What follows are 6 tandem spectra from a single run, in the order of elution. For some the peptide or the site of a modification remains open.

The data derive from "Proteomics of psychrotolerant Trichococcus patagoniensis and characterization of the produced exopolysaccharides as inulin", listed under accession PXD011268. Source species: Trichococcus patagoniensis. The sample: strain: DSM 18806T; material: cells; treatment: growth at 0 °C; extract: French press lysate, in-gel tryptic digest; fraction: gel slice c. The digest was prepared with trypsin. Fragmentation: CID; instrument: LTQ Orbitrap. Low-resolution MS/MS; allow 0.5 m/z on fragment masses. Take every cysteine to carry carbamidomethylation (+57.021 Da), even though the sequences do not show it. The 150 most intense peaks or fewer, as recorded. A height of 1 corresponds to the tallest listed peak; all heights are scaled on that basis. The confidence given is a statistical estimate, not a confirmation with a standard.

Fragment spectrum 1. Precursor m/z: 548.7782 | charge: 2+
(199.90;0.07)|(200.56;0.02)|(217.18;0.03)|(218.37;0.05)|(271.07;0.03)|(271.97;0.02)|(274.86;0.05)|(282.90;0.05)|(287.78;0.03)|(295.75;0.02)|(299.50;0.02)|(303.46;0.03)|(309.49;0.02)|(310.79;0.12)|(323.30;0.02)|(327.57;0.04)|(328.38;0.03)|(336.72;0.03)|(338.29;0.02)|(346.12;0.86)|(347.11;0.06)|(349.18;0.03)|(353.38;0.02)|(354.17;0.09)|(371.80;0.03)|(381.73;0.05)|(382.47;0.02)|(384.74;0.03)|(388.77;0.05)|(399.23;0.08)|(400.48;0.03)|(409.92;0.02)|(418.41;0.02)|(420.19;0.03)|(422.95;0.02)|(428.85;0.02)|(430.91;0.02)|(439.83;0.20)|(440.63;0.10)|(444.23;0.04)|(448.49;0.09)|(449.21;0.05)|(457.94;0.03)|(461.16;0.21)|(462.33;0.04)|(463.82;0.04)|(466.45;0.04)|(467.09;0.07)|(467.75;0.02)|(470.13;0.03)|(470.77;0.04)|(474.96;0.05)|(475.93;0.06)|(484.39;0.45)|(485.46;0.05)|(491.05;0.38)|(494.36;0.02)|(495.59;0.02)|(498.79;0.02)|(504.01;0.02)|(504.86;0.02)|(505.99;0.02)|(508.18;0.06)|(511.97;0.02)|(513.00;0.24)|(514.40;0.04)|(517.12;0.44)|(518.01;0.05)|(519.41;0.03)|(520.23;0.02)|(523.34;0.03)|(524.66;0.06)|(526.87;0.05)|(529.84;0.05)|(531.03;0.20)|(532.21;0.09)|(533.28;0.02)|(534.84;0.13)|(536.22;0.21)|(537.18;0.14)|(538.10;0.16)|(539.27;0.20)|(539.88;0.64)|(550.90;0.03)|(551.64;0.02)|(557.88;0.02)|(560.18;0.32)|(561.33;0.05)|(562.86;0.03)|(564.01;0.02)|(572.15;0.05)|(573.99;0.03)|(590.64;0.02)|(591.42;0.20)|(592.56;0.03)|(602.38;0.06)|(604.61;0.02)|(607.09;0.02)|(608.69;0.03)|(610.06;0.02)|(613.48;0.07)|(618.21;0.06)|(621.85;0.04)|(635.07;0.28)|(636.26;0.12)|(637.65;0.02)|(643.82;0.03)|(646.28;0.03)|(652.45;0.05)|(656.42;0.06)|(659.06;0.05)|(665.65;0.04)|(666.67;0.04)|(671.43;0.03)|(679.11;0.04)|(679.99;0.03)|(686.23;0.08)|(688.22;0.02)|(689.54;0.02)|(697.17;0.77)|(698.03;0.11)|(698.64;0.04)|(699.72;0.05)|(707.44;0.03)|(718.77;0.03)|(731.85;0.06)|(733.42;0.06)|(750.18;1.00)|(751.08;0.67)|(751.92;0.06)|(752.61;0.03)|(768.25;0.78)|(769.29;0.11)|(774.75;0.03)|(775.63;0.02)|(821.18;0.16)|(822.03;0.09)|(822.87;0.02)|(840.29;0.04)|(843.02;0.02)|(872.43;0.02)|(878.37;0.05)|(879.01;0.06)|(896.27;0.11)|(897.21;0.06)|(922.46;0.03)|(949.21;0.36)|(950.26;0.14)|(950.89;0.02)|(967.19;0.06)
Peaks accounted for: b8 (750.18), y4 (346.12), y8 (768.25), y7 (697.17), y10^2 (484.39), b11 (949.21), y6 (560.18), b7 (635.07), y11^2 (513.00), y5 (461.16), b6 (536.22), b10^2 or y9-H2O^2 (439.83), prec-H2O^2 (539.27), b9 (821.18), b11 13C (950.26), b7 13C (636.26), b4-NH3 (310.79), y9 (896.27), y8 13C (769.29), y7 13C (698.03), b9 13C (822.03), y9^2 (448.49), b5 (399.23), y9 13C (897.21), y6 13C (561.33), y5 13C (462.33)
Potential peptides:
1) AGAQAHVDAGAK as its M+1 isotope, probability 0.85
Modifications: none; Calculated monoisotopic mass: 1094.5469 Da; Intensity explained: 50%; Protein: Glyceraldehyde-3-phosphate dehydrogenase (C8U37_105161, A0A2T5IN64)

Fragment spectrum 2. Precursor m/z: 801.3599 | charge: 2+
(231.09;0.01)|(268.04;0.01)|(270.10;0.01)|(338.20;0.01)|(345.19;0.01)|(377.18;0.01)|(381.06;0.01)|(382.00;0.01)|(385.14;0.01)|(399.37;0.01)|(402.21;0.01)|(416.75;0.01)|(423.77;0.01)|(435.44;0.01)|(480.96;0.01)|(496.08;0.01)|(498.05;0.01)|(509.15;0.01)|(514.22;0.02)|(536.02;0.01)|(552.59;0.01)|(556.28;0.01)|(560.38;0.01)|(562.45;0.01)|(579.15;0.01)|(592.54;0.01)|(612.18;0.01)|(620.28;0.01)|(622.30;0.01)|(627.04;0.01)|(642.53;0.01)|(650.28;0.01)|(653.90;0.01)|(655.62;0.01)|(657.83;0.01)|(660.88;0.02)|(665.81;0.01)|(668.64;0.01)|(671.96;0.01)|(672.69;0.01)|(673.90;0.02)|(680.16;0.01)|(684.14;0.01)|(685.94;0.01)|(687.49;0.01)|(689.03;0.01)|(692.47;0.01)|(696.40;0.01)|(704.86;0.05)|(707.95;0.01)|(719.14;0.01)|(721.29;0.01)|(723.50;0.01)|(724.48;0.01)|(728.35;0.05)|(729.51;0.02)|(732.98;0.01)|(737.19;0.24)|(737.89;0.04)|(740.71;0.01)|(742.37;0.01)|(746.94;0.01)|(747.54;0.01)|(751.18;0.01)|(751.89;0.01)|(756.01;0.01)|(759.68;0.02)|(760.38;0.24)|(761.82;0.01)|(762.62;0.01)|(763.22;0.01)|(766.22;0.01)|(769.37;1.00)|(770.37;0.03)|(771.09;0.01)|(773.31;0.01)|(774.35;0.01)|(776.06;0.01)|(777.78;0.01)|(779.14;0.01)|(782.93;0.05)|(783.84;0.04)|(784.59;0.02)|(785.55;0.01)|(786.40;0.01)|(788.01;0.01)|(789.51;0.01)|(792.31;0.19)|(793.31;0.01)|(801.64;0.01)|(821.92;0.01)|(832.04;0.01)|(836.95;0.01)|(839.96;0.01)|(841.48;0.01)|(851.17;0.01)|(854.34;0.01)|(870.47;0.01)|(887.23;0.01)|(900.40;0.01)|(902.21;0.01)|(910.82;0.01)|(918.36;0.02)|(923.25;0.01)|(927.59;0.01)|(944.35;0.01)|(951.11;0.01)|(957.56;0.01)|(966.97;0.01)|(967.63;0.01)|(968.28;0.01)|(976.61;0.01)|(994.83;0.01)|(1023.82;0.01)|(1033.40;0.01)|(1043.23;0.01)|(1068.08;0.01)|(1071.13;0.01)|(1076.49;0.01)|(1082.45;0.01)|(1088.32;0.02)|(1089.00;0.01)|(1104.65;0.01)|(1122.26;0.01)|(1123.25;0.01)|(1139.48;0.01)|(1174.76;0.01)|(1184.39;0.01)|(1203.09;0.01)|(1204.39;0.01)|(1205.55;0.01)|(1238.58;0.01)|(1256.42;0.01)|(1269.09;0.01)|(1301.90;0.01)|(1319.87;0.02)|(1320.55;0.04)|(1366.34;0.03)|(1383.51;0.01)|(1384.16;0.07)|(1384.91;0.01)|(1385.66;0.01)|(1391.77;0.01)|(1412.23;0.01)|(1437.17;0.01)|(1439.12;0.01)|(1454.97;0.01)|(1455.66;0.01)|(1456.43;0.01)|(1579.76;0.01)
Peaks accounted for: y13^2 (737.19), prec-H2O^2 (792.31), b12 (1384.16), y7 (782.93), b12-H2O (1366.34), b8 (918.36), b4 (514.22)
Potential peptides:
1) ELRDM(ox)TGVGM(diox)MDAK, probability 0.60
2) ELRDM(ox)TGVGMM(diox)DAK, probability 0.25
Protein: Elongation factor Ts (tsf, A0A2T5IK99)

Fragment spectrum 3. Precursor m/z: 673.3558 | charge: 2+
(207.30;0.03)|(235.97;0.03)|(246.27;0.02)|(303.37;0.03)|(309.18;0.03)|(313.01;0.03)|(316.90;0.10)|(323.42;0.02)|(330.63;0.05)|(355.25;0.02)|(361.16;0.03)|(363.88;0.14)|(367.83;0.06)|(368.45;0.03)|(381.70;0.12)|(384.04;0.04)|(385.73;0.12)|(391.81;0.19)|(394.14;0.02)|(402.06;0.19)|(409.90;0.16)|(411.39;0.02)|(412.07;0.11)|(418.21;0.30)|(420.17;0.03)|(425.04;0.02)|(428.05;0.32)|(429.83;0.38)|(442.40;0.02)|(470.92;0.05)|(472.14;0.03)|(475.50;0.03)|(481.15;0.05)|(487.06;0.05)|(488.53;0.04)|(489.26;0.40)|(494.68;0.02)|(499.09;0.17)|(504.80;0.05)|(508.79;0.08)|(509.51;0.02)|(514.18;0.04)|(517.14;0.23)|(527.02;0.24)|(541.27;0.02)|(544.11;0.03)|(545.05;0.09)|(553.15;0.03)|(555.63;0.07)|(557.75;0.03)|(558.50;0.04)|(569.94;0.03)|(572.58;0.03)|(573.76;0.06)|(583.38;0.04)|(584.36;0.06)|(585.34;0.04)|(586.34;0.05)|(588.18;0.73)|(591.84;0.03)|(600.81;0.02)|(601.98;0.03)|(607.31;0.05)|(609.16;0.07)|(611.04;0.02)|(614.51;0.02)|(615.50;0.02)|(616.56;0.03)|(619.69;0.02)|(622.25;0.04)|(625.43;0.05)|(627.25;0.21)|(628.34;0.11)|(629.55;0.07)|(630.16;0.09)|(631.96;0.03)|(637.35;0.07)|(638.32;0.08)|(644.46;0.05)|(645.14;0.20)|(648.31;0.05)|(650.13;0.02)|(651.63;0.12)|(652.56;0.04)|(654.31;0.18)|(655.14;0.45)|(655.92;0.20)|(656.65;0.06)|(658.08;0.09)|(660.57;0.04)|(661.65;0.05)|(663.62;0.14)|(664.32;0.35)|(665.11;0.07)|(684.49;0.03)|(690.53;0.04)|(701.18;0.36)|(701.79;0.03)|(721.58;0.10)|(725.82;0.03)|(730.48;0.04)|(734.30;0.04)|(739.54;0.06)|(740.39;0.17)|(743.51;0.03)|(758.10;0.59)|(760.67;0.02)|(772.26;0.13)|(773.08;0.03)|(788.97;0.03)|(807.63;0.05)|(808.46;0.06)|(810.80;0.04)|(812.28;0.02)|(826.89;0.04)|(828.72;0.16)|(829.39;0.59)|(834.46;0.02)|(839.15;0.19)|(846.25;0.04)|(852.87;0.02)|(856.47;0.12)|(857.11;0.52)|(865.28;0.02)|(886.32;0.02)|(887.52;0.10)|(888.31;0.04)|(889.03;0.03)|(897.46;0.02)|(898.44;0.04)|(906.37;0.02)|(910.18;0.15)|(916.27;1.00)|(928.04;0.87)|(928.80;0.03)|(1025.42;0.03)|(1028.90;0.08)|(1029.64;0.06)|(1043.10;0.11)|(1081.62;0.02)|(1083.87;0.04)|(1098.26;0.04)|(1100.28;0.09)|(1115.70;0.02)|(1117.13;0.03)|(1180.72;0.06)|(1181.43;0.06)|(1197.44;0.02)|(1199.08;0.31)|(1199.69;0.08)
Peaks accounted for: y10 (916.27), y6 (588.18), b9 (758.10), y9 (829.39), b10 (857.11), y5 (489.26), b5 (429.83), y7 (701.18), prec-H2O^2 (664.32), y4 (418.21), b6 (517.14), b8 (645.14), a5 (402.06), b10-H2O (839.15), b6-H2O (499.09), b11-H2O (910.18), y8 (772.26), b5-H2O (412.07), b4 (316.90), b13 (1100.28), b14-H2O (1181.43), y8 13C (773.08)
Potential peptides:
1) GGSDISGAIVAN(deam)GVK, probability 0.95
Modifications: deamidation on N12; Calculated monoisotopic mass: 1344.6885 Da; Intensity explained: 44%; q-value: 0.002; Protein: Aspartokinase (C8U37_105124, A0A2T5IN30)

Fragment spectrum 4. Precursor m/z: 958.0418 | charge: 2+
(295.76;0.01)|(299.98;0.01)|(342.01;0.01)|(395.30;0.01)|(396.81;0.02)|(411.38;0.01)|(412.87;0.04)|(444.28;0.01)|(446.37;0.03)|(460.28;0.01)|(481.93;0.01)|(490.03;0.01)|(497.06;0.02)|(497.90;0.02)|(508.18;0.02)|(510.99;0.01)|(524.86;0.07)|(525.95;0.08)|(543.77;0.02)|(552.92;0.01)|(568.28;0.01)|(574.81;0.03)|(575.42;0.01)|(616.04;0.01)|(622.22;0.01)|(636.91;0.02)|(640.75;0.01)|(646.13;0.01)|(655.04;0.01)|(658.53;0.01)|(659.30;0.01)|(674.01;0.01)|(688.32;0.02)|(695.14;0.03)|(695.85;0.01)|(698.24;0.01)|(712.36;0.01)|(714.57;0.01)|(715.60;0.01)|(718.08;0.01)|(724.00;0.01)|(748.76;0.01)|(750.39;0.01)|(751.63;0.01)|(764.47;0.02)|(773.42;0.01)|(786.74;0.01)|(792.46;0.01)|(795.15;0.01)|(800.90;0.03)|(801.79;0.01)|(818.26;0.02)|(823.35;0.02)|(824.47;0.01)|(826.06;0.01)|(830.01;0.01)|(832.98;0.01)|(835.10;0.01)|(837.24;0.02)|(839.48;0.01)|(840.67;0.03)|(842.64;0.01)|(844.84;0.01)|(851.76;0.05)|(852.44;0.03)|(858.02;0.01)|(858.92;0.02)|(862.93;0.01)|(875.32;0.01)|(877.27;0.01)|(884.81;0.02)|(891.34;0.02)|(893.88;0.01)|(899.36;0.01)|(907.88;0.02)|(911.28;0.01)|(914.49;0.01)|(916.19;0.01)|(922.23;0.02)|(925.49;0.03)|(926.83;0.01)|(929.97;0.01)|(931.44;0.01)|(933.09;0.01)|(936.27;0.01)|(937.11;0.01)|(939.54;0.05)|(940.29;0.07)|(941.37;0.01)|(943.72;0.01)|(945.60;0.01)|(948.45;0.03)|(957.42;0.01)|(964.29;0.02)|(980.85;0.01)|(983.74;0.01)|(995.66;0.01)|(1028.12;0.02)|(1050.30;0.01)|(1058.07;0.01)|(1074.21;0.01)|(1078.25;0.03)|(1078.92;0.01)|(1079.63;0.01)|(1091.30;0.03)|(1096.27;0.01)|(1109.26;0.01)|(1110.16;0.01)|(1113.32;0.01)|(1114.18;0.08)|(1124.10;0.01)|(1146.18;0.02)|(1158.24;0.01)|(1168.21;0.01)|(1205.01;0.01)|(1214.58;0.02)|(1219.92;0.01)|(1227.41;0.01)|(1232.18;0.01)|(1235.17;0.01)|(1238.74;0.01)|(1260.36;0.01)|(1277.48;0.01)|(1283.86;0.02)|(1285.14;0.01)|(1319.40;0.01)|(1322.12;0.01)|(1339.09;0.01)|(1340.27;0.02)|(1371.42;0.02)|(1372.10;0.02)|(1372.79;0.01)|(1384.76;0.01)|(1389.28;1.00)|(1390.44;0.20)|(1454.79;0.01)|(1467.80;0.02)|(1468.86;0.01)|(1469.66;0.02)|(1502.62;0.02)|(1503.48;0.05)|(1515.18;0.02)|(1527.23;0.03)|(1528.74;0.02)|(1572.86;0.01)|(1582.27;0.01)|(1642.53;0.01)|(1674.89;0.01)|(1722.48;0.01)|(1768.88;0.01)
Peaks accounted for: y12 (1389.28), y12 13C (1390.44), b10 (1114.18), b5 (525.95), y15^2 (851.76), b4 (412.87), y5 (574.81), y12^2 (695.14), y9 (1078.25), y12-H2O (1371.42)
Potential peptides:
1) IVQ(deam)ALPTINYLIENNAK, probability 0.75
2) IVQALPTINYLIENNAK as its M+1 isotope, probability 0.15
Protein: Phosphoglycerate kinase (pgk, A0A2T5IN96)

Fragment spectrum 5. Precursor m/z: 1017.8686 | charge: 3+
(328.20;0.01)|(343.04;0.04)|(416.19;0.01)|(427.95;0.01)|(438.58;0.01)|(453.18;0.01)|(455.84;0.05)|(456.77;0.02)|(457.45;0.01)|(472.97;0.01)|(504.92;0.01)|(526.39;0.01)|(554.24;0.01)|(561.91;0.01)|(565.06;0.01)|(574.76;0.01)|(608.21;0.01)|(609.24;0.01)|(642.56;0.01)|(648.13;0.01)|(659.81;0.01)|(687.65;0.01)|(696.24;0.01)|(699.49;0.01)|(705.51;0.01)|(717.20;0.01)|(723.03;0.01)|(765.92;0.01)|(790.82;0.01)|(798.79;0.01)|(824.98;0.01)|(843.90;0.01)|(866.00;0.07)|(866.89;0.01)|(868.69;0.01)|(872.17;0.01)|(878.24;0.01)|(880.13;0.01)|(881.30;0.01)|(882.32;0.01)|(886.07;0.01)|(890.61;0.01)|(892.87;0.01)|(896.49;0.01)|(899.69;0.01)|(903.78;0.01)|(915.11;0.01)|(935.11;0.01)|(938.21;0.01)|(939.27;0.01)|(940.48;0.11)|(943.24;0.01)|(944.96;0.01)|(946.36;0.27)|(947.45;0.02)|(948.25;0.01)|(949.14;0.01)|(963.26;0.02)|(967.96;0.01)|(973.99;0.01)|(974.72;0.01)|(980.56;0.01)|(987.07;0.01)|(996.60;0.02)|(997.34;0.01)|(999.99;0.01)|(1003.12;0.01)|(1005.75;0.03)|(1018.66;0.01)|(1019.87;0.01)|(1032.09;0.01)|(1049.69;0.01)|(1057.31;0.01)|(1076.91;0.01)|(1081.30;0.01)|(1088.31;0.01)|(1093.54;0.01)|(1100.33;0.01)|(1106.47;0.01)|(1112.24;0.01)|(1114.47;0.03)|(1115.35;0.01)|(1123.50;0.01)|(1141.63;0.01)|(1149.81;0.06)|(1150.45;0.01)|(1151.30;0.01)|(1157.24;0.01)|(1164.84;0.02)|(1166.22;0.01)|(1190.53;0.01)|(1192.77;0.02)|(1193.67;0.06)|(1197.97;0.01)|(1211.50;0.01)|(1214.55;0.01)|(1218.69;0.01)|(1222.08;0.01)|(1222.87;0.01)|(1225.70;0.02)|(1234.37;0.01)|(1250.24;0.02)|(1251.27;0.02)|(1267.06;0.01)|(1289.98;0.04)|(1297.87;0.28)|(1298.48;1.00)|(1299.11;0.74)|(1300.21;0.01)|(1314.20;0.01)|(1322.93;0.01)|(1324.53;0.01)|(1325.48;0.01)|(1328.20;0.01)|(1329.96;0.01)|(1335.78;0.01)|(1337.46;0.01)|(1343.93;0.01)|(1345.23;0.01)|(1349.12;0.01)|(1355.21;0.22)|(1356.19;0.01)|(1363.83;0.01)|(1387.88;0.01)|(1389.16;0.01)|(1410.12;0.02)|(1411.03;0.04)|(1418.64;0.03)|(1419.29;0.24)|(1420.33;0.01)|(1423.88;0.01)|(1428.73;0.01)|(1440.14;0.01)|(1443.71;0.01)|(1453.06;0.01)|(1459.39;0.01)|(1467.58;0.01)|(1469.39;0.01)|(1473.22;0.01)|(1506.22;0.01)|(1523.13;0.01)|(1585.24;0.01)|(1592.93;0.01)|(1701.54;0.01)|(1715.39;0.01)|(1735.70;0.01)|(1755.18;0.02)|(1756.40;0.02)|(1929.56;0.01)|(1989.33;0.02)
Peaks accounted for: y24^2 (1298.48), y26^3 (946.36), y26^2 (1419.29), y25^2 (1355.21), y26-H2O^3 (940.48), y24^3 (866.00), y21^2 (1149.81), y22^2 (1193.67), b3 (343.04), y20^2 (1114.47)
Potential peptides:
1) TIQIPLSAEDLDGLGYLEGKDVDFVN(deam)TK, probability 0.30
2) TIQIPLSAEDLDGLGYLEGKDVDFVNTK as its M+1 isotope, probability 0.30

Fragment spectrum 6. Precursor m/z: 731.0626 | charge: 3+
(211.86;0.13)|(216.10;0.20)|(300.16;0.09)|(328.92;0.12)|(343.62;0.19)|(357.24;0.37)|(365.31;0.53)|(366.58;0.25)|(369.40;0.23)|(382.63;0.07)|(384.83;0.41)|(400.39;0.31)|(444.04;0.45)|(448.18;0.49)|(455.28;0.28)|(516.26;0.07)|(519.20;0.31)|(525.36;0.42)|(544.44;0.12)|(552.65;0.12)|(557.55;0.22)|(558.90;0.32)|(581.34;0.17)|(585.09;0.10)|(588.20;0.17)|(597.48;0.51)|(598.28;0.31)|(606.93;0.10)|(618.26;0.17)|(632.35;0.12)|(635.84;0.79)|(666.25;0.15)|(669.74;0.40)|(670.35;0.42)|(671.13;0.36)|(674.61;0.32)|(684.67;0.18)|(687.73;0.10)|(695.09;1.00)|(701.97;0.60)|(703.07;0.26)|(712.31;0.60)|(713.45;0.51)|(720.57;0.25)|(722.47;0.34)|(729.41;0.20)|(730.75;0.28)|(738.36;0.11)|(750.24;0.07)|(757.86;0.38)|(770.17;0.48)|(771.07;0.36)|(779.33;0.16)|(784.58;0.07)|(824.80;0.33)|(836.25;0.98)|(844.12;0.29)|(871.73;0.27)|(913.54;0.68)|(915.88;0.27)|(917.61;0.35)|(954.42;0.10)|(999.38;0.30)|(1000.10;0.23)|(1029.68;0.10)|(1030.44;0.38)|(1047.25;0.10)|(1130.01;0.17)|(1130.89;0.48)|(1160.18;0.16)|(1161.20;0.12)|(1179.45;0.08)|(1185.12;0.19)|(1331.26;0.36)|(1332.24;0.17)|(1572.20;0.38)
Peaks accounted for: y13^2 (701.97), y4 (448.18), y15^3 (525.36), y10 (1030.44), y5 (519.20), b6 (618.26), y6 (632.35), b10 (1029.68), y10^2 (516.26)
Potential peptides:
1) AGINM(ox)DAVKLMGEIVLATAEK as its M+1 isotope, probability 0.99
Modifications: oxidation on M5; Calculated monoisotopic mass: 2189.1436 Da; Intensity explained: 12%; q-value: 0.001; Protein: UPF0210 protein C8U37_111108 (C8U37_111108, A0A2T5IJL5)